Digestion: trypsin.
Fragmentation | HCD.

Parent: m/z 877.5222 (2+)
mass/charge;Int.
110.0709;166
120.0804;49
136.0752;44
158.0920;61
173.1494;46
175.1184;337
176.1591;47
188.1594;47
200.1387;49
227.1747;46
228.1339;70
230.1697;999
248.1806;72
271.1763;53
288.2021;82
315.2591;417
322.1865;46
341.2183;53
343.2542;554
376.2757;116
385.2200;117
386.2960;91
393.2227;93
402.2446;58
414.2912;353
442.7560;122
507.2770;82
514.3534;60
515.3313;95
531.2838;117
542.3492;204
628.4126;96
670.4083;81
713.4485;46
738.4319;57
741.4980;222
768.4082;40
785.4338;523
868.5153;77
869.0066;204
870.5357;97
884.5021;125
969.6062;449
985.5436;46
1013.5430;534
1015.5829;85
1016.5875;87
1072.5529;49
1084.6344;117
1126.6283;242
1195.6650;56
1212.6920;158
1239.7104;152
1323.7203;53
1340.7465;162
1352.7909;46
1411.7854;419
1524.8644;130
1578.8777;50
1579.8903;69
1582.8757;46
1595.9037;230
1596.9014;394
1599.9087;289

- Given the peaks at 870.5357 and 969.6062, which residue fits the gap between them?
  For a gap of 99.0705, the match is valine (V), with residue mass 99.0684.

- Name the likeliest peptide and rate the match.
  * (tmt)-LAQQDVEILLNLR [near certain]

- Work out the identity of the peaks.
  - y1, 175.1184
- y2, 288.2021
- y3, 402.2446
- y4, 515.3313
- y5, 628.4126
- y6, 741.4980
- y7, 870.5357
- y8, 969.6062
- y9, 1084.6344
- y10, 1212.6920
- y11, 1340.7465
- y12, 1411.7854
- b1, 343.2542
- b2, 414.2912
- b3, 542.3492
- b4, 670.4083
- b5, 785.4338
- b6, 884.5021
- b7, 1013.5430
- b8, 1126.6283
- b9, 1239.7104
- b10, 1352.7909
- y1-NH3, 158.0920
- y2-NH3, 271.1763
- y3-NH3, 385.2200
- y10-NH3, 1195.6650
- y11-NH3, 1323.7203
- b5-NH3, 768.4082
- a1, 315.2591
- a2, 386.2960
- a3, 514.3534
- a7, 985.5436
- parent-H2O^2+, 868.5153
- parent-NH3^2+, 869.0066
- internal-LN-CO, 200.1387
- internal-IL, 227.1747
- internal-LN, 228.1339
- internal-LLN, 341.2183
- cleaved tag, 230.1697